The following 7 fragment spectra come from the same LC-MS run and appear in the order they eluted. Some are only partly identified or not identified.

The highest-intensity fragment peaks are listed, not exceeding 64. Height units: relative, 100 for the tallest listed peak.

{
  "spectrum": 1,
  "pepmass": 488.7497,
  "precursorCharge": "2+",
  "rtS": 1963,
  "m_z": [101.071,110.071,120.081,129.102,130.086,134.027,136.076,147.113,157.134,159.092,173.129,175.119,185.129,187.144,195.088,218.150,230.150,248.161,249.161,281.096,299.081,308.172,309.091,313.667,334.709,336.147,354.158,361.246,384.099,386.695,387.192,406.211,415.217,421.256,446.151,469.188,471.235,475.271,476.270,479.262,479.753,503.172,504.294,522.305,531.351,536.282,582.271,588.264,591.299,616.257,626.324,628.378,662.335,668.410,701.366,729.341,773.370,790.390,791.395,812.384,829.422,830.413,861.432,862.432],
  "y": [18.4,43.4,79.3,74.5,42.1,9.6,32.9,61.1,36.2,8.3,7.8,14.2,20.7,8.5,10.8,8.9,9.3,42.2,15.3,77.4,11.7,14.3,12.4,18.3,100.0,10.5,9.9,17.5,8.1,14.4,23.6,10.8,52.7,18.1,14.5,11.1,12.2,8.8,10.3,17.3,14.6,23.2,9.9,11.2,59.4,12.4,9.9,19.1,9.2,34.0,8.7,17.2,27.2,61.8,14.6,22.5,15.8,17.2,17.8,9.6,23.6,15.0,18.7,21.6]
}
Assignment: FC[+58.0055]HGILTK
Certainty: good
Runners-up: nothing close
From protein: Golgi apparatus protein 1 (Glg1, Q61543) | Residues: 945-952 | Organism: Mus musculus
Peaks accounted for:
y6(2+) 334.71
Imm-F 120.08
a2 281.10
y1-18 129.10
y6 668.41
y1 147.11
y5 531.35
y7(2+) 415.22
Imm-H 110.07
y2 248.16
y1-17 130.09
b5 616.26
y7 829.42
b4 503.17
b6 729.34
a5 588.26
internal-HGIL 421.26
y3 361.25
y2 isotope 249.16
y7 isotope 830.41
b3 446.15
internal-HGI 308.17
b2 309.09
internal-C[+58.0055]H 299.08
internal-C[+58.0055]HGI 469.19
y7-18(2+) 406.21
internal-HG 195.09
b7-18 812.38
y2-18 230.15

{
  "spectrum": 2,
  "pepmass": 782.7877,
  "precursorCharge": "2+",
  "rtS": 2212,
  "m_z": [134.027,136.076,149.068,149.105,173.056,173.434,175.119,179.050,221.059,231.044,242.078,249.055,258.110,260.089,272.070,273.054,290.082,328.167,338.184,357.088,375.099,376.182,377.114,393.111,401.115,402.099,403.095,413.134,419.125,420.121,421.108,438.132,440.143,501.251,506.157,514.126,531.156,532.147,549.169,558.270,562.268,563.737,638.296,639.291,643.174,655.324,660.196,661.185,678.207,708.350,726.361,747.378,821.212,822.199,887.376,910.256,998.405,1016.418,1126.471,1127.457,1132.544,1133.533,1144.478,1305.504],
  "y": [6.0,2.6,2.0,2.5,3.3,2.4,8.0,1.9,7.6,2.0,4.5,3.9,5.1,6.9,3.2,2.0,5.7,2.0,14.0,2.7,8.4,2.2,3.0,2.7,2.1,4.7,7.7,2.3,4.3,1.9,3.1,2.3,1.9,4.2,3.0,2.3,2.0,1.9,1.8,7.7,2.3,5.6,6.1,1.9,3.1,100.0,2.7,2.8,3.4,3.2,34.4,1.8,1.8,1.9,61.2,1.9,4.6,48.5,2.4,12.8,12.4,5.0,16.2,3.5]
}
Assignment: GDSC[+58.0055]QEC[+58.0055]APGYYR
Certainty: good
Runners-up: nothing close
Peaks accounted for:
y5 655.32
y7 887.38
y8 1016.42
y6 726.36
y9 1144.48
y2 338.18
y9-17 1127.46
y1 175.12
b4-18 403.10
y4 558.27
internal-SC[+58.0055]-28 221.06
b3 260.09
y5-17 638.30
internal-C[+58.0055]Q 290.08
y9-18(2+) 563.74
internal-QE 258.11
y8-18 998.41
b3-18 242.08
internal-C[+58.0055]QE 419.13
y3 501.25
internal-SC[+58.0055] 249.06
y10 1305.50
b6 678.21
b2 173.06
b4 421.11
internal-SC[+58.0055]QE 506.16
internal-SC[+58.0055]Q 377.11
b6-17 661.19
a4 393.11
b6-18 660.20
Imm-Y 136.08
y9-18 1126.47
internal-C[+58.0055]QE-18 401.12
internal-SC[+58.0055]-18 231.04
b5-18 531.16
b7-17 822.20
internal-C[+58.0055]QE isotope 420.12
b8 910.26
y5-17 isotope 639.29
b5 549.17
b7-18 821.21

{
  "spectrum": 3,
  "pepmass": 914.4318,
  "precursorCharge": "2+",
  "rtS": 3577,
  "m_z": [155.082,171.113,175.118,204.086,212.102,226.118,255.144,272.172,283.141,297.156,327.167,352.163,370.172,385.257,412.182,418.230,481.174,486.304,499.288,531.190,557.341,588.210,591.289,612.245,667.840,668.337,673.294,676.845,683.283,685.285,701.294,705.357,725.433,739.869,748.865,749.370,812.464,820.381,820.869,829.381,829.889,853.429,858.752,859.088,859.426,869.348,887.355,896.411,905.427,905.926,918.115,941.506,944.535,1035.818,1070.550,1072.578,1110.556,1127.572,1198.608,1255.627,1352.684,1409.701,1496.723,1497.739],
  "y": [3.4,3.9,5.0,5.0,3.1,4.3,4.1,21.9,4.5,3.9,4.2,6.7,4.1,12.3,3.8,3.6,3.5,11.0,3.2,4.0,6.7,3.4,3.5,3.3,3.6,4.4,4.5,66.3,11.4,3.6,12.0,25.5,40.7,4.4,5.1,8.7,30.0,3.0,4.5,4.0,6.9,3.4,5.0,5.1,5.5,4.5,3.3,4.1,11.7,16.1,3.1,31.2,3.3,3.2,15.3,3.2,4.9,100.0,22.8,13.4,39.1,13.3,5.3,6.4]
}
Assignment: GLC[+58.0055]SGPGAGEESPAATLPR
Certainty: good
Runners-up: nothing close
From protein: Membrane-associated progesterone receptor component 2 (Pgrmc2, Q80UU9) | Residues: 73-91 | Organism: Mus musculus
Peaks accounted for:
y11 1127.57
y14(2+) 676.85
y7 725.43
y14 1352.68
y9 941.51
y8 812.46
y15(2+) 705.36
y12 1198.61
y2 272.17
prec-17(2+) 905.93
y10 1070.55
y13 1255.63
y15 1409.70
y3 385.26
b8 701.29
prec-18(2+) 905.43
b8-18 683.28
y4 486.30
y16(2+) isotope 749.37
y17(2+) isotope 829.89
y5 557.34
y16 isotope 1497.74
y16 1496.72
y16(2+) 748.87
y1 175.12
b10-18 869.35
y17-17(2+) 820.87
a8 673.29
internal-GPGA 283.14
y16-18(2+) 739.87
y14-17(2+) 668.34
internal-PGA 226.12
internal-SPAA 327.17
y2-17 255.14
y17(2+) 829.38
b2 171.11
internal-PGAGE 412.18
y14-18(2+) 667.84
y12-17(2+) 591.29
internal-GP 155.08
b10 887.36
b7-18 612.25
internal-GPG 212.10
y17-18(2+) 820.38

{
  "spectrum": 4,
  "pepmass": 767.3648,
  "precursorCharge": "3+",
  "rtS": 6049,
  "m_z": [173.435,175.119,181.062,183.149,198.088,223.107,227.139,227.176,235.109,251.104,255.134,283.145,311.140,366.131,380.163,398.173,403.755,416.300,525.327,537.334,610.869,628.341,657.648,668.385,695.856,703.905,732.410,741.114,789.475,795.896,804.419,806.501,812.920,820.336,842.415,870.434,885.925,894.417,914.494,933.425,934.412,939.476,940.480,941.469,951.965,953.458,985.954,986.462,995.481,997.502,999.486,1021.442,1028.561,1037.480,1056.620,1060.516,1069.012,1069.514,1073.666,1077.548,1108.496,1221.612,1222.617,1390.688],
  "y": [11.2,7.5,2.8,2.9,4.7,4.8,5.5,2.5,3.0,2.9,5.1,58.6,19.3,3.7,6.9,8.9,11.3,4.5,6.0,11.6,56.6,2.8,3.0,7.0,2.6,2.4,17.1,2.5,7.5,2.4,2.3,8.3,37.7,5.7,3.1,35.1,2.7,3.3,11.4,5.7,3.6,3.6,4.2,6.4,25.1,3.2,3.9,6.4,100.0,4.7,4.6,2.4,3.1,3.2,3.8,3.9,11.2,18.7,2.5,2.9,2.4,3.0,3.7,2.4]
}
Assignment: YFSYDC[+58.0055]GADFPGIPLAPPRR
Certainty: good
Runners-up: nothing close
From protein: Laminin subunit beta-2 (Lamb2, Q61292) | Residues: 180-199 | Organism: Mus musculus
Peaks accounted for:
y18(2+) 995.48
a2 283.15
y11(2+) 610.87
y15(2+) 812.92
y16(2+) 870.43
y17(2+) 951.97
b2 311.14
y19(2+) isotope 1069.51
y14(2+) 732.41
y10(2+) 537.33
y7(2+) 403.76
y19(2+) 1069.01
b3 398.17
y7 806.50
y7-17 789.48
y1 175.12
y12(2+) 668.39
b3-18 380.16
y4 525.33
internal-SY-28 223.11
internal-SYD 366.13
internal-FS 235.11
internal-SY 251.10
y10 1073.67
y13(2+) 703.91

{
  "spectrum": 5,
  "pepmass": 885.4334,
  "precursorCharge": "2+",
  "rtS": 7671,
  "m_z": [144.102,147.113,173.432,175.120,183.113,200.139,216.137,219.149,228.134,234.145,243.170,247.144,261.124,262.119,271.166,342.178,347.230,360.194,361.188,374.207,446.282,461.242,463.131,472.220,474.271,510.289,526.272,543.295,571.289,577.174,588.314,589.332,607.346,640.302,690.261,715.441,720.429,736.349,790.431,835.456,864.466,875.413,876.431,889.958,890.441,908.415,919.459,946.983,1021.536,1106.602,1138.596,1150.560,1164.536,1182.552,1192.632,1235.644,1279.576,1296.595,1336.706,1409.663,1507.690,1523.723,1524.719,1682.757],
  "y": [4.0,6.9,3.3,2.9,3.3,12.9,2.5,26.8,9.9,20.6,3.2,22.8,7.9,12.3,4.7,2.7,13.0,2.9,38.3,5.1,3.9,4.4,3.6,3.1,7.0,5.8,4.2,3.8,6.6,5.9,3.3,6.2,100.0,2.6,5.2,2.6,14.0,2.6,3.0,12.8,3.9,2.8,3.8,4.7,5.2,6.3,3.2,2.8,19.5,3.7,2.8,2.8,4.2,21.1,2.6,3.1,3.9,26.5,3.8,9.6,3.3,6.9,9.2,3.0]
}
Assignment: VFNLNC[+58.0055]WDIPYLSK
Certainty: good
Runners-up: nothing close
From protein: Sphingomyelin phosphodiesterase 2 (Smpd2, O70572) | Residues: 11-24 | Organism: Mus musculus
Peaks accounted for:
y5 607.35
b3 361.19
a2 219.15
y10 1296.60
b2 247.14
y9 1182.55
y2 234.15
y8 1021.54
y6 720.43
y3 347.23
internal-NL-28 200.14
y7 835.46
internal-FN 262.12
internal-NL 228.13
y12 isotope 1524.72
internal-PY 261.12
b4 474.27
y1 147.11
y12 1523.72
b5-17 571.29
y5-18 589.33
internal-NC[+58.0055]WD 577.17
y4 510.29
internal-IPY 374.21
internal-PYLS 461.24
y9-18 1164.54
a4 446.28
y10-17 1279.58
prec-18(2+) 876.43
internal-C[+58.0055]WD 463.13
b5 588.31
internal-NLN 342.18
y2-18 216.14

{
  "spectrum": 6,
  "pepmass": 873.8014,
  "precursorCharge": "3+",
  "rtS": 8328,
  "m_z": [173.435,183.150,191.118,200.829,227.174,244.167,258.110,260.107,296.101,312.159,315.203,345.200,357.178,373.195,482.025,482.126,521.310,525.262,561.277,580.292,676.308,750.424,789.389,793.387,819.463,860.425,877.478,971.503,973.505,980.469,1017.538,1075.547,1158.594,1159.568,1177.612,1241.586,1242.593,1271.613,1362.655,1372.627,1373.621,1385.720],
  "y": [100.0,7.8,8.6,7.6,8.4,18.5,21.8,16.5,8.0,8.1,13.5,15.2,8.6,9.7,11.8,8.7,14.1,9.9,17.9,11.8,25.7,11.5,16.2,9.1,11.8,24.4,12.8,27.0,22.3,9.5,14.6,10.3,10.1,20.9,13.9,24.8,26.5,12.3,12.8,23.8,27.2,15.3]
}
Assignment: GEAVPLGPGVPALVANGFLALDASNNR
Certainty: good
Runners-up: nothing close
Molecular formula: C116H187N33O36 | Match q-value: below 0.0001 | From protein: Uncharacterized protein KIAA2013 (Kiaa2013, Q91X21) | Residues: 80-106 | Organism: Mus musculus | Residues the ladder does not order: G1-A3, P5-V10, P11-N16, G17-F18, A23-R27
Peaks accounted for:
y6 676.31
y8 860.43
y9 973.51
b3 258.11
y5 561.28
y7 789.39
internal-PLGPGV 521.31
y11 1177.61
b10 877.48
y11-18(2+) 580.29
b4 357.18

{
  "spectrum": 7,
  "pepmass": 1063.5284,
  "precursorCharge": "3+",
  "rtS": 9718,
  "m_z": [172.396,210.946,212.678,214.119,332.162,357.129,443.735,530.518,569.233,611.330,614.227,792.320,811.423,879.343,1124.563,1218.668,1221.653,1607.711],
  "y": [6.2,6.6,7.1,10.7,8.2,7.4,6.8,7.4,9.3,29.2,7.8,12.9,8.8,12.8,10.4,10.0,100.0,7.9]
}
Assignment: NVSSTC[+58.0055]AASPSTDILTFTIPPSFADIFLSK
Certainty: tentative
Runners-up: nothing close
Peaks accounted for:
y11 1221.65
y11(2+) 611.33
b8 792.32
b2 214.12
internal-PSF 332.16

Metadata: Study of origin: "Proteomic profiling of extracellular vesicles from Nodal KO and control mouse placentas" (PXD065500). The sample comes from Mus musculus. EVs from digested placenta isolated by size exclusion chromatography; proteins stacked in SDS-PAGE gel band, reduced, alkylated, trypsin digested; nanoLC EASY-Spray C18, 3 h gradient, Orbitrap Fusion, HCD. Conditions of this sample: material: placental extracellular vesicles; time: embryonic day 10.5; extract: size exclusion chromatography EVs, gel band. Digested with trypsin. Data were collected on Orbitrap Fusion.